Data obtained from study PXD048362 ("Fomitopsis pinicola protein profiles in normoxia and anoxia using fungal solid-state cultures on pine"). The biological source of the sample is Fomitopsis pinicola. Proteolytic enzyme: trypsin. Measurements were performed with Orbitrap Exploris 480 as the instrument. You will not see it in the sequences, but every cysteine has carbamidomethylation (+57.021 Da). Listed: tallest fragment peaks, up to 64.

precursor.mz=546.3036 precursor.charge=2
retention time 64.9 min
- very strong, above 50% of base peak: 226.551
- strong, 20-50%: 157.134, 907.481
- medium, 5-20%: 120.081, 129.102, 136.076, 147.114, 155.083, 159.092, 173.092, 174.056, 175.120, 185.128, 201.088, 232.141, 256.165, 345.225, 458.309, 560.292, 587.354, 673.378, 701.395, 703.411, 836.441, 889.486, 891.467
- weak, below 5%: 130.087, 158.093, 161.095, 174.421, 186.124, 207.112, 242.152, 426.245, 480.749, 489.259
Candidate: ALAYLAQWR (confidence 99%)
Molecular formula: C52H78N14O12
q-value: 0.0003
Source protein: Glucose-methanol-choline oxidoreductase N-terminal domain-containing protein (FOMPIDRAFT_158549, S8ER84)
Protein positions: 306-314
Precursor neutral mass: 1090.593 Da
Peak identities:
| m/z | ion |
|---|---|
| 157.134 | a2 |
| 907.481 | y7 |
| 136.076 | imm Y |
| 836.441 | y6 |
| 185.128 | b2 |
| 159.092 | imm W |
| 560.292 | y4 |
| 673.378 | y5 |
| 256.165 | b3 |
| 175.120 | y1 |
| 158.093 | y1-NH3 |
| 489.259 | y3 |